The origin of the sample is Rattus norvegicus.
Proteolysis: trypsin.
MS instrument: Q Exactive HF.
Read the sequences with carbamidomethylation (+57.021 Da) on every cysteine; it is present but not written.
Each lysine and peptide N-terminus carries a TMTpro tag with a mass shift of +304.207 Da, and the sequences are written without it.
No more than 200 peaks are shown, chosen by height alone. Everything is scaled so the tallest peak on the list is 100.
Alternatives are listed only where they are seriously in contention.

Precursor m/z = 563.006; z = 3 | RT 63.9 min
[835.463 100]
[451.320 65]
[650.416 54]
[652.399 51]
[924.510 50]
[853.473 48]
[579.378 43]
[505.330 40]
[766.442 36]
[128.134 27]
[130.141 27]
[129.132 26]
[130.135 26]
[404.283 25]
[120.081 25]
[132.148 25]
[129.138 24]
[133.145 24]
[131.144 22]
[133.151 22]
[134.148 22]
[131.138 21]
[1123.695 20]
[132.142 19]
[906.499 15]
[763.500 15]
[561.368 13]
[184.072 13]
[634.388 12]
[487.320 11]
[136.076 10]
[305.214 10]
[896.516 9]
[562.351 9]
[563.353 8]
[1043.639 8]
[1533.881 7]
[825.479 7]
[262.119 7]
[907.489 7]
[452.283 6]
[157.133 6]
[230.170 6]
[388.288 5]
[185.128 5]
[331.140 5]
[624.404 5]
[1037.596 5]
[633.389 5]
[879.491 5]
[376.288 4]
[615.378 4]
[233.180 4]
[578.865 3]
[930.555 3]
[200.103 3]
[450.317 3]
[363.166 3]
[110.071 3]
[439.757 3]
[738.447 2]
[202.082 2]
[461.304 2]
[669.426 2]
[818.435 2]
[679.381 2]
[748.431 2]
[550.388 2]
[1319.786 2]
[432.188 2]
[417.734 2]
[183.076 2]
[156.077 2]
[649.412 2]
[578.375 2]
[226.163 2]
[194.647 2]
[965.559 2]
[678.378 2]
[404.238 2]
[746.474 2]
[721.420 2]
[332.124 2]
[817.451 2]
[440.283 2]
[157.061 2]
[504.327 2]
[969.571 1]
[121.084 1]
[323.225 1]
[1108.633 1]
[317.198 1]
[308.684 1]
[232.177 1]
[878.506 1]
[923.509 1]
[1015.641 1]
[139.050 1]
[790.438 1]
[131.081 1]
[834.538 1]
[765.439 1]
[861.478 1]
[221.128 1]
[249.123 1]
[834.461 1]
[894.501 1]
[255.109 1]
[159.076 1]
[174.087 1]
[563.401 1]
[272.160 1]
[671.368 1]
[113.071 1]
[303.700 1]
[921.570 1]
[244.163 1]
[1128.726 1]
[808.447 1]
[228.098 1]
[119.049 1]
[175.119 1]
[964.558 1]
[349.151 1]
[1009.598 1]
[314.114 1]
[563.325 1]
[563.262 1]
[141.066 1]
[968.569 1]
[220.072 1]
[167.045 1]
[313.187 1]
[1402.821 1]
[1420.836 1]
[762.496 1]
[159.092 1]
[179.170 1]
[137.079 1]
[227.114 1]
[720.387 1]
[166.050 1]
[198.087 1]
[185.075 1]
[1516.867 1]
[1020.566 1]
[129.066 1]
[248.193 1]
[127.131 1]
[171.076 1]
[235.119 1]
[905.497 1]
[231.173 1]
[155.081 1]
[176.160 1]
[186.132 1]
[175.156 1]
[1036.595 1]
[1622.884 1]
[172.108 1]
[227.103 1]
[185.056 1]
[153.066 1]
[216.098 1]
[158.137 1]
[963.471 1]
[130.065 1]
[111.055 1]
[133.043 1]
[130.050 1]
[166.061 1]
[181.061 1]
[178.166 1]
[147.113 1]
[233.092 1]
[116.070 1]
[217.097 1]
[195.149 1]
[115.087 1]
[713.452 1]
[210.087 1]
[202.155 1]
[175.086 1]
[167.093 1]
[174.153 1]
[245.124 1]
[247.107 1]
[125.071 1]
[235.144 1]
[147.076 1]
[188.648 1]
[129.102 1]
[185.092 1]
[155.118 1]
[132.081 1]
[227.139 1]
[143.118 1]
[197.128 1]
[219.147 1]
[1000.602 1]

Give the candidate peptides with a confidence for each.
#1 VTFNSALAQK (near certain)

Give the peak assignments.
120.081 → imm. F
121.084 → imm. F 13C
127.131 → reporter ion
128.134 → reporter ion
129.132 → reporter ion
129.138 → reporter ion
130.135 → reporter ion
130.141 → reporter ion
131.081 → internal SA-CO
131.138 → reporter ion
131.144 → reporter ion
132.142 → reporter ion
132.148 → reporter ion
133.145 → reporter ion
133.151 → reporter ion
134.148 → reporter ion
141.066 → internal SA-H2O
157.133 → internal AL-CO
158.137 → internal AL-CO 13C
159.076 → internal SA
172.108 → internal AQ-CO
174.087 → internal NS-CO
184.072 → internal NS-H2O
185.075 → internal NS-H2O 13C
185.128 → internal AL
186.132 → internal AL 13C
200.103 → internal AQ
202.082 → internal NS
221.128 → internal TF-CO
226.163 → y1 2+
249.123 → internal TF
262.119 → internal FN
272.160 → internal SAL
305.214 → whole tag
313.187 → internal LAQ
317.198 → y3-NH3 2+
331.140 → internal FNS-H2O
349.151 → internal FNS
363.166 → internal TFN
376.288 → a1
404.283 → b1
451.320 → y1
452.283 → y6-H2O 2+
487.320 → b2-H2O
505.330 → b2
561.368 → y2-H2O
579.378 → y2
624.404 → a3
633.389 → y3-NH3
634.388 → b3-H2O
650.416 → y3
652.399 → b3
738.447 → a4
746.474 → y4-NH3
748.431 → b4-H2O
763.500 → y4
766.442 → b4
825.479 → a5
834.538 → y5
835.463 → b5-H2O
853.473 → b5
896.516 → a6
906.499 → b6-H2O
907.489 → b6-NH3
921.570 → y6
924.510 → b6
1009.598 → a7
1020.566 → b7-NH3
1037.596 → b7
1108.633 → b8

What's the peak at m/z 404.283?
The peak at m/z 404.283 is assigned to b1, which represents the first residue (V), charge 1+.

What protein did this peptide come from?
Integral membrane protein 2B (Itm2b, Q5XIE8), residues 4 to 13.